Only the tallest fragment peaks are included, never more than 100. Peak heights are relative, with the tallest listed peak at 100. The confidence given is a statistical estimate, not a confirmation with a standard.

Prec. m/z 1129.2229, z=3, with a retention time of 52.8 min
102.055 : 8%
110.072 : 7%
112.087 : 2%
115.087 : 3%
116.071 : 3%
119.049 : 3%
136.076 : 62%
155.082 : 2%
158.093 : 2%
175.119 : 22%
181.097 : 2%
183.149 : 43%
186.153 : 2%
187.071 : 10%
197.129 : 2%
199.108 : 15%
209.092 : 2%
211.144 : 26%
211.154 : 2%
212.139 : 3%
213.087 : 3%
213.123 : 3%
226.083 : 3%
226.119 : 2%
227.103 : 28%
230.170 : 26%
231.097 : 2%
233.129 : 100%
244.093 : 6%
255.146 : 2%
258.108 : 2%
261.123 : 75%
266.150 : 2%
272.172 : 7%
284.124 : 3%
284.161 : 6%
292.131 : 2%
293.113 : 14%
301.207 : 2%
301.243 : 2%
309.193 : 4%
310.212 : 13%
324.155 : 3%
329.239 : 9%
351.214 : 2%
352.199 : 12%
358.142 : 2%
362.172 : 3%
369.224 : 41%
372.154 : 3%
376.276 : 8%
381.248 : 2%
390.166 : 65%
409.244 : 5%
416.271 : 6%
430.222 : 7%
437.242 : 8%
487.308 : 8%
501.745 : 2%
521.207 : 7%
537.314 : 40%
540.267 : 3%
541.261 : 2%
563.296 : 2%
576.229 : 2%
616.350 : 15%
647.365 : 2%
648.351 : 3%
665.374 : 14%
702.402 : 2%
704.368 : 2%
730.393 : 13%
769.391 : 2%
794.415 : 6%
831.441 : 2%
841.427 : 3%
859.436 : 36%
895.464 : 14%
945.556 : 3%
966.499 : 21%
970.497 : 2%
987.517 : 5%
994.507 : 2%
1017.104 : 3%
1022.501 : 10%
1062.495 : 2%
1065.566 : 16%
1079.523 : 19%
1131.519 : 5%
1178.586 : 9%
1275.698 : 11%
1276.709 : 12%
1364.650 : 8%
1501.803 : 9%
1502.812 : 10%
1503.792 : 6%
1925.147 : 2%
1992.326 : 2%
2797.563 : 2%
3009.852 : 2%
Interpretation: [TMT6plex]-VSAENEYGVGEPYEMPEPIVATEQPAPPR
Match probability: 99%
PTMs: a TMT 6/10/11-plex tag on the N-terminus
Molecular formula: C147[13C]4H230N35[15N]O50S
Calculated monoisotopic mass: 3384.6387 Da
Error: +2.4 ppm
Taxon: Mus musculus
Peak identities: {"233.129": "internal PY-28", "261.123": "internal PY", "390.166": "internal EPY", "136.076": "imm. Y", "183.149": "internal PI-28", "369.224": "y3", "537.314": "y5", "859.436": "b6", "227.103": "internal EP", "230.170": "tag ion", "211.144": "internal PI", "175.119": "y1", "966.499": "y9", "1079.523": "b8", "1065.566": "y10", "616.350": "b4", "199.108": "internal EP-28", "293.113": "internal EY", "665.374": "y6", "895.464": "y8", "730.393": "b5", "310.212": "internal PIV", "1276.709": "y12 isotope", "352.199": "y3-17", "1275.698": "y12", "187.071": "internal GE", "1022.501": "b7", "1502.812": "y14 isotope", "329.239": "b1", "1501.803": "y14", "1178.586": "b9", "1364.650": "b11", "102.055": "imm. E", "437.242": "internal PEPI", "487.308": "b3", "521.207": "internal PYEM", "272.172": "y2", "416.271": "b2", "794.415": "y7", "244.093": "internal EN", "284.124": "internal GEP", "324.155": "internal PEP", "372.154": "internal EPY-18", "841.427": "b6-18", "213.087": "internal TE-18", "648.351": "y6-17", "226.083": "internal EN-18", "258.108": "internal EQ", "351.214": "y3-18", "831.441": "a6", "358.142": "internal EMP", "158.093": "y1-17", "994.507": "a7", "231.097": "internal TE", "112.087": "imm. R-17", "226.119": "internal QP", "266.150": "internal PAP", "381.248": "internal PIVA", "301.243": "a1", "255.146": "y2-17", "1062.495": "b8-17", "209.092": "internal EP-18", "702.402": "a5"}

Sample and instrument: Sample from Mus musculus. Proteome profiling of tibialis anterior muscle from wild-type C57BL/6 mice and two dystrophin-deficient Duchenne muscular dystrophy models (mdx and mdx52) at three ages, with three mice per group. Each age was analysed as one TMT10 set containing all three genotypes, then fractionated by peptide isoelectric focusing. The sample: strain: C57BL/6 background; material: tibialis anterior muscle; health: mixed: healthy and Duchenne muscular dystrophy models; time: 80 weeks of age; multiplexed genotypes: wild type, mdx, mdx52 (3 mice each); fraction: IEF fraction 12. Proteins were cut into peptides with trypsin. Fragment spectra were generated by HCD and measured on Q Exactive.